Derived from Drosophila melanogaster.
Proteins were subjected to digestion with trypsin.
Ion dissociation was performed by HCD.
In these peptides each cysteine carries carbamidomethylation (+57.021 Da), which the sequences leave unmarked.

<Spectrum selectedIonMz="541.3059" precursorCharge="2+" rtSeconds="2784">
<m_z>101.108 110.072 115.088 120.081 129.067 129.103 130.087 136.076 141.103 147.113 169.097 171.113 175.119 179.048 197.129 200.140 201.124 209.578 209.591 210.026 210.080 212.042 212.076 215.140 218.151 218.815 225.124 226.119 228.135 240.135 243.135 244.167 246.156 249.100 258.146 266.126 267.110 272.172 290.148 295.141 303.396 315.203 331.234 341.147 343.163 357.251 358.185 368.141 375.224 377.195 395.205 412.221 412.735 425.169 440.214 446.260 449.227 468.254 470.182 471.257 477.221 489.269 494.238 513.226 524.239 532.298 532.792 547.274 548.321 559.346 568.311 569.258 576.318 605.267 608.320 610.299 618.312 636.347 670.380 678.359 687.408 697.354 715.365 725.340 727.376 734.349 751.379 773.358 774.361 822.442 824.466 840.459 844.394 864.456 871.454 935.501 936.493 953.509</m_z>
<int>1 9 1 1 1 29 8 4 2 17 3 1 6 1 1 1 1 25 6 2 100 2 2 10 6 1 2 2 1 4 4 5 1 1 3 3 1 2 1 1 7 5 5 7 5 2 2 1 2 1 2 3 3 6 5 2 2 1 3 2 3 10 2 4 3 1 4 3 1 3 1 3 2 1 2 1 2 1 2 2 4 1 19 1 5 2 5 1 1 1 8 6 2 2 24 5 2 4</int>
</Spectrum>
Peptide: KEHQLDLAK
Reliability: 0.99
PTMs: none; Intensity explained: 29%; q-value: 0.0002; Source protein: Dihydrolipoamide acetyltransferase component of pyruvate dehydrogenase complex (Dbct, Q9VXY3); Position in protein: 171-179; Protein's organism: Drosophila melanogaster; Peptide ends: one end was not made by the enzyme
Matched peaks: 129.10 = y1-H2O, 147.11 = y1, 110.07 = imm H, 130.09 = y1-NH3, 824.47 = y7, 218.15 = y2, 935.50 = b8, 331.23 = y3, 751.38 = b6, 953.51 = y8, 687.41 = y6, 532.79 = precursor-NH3 2+, 240.14 = b2-H2O, 559.35 = y5, 258.15 = b2, 412.74 = y7 2+, 494.24 = int. HQLD, 936.49 = y8-NH3, 864.46 = b7, 395.21 = b3, 446.26 = y4, 734.35 = b6-NH3, 670.38 = y6-NH3, 200.14 = y2-H2O, 101.11 = a1, 377.20 = b3-H2O, 201.12 = y2-NH3, 636.35 = b5, 532.30 = precursor-H2O 2+, 468.25 = b8 2+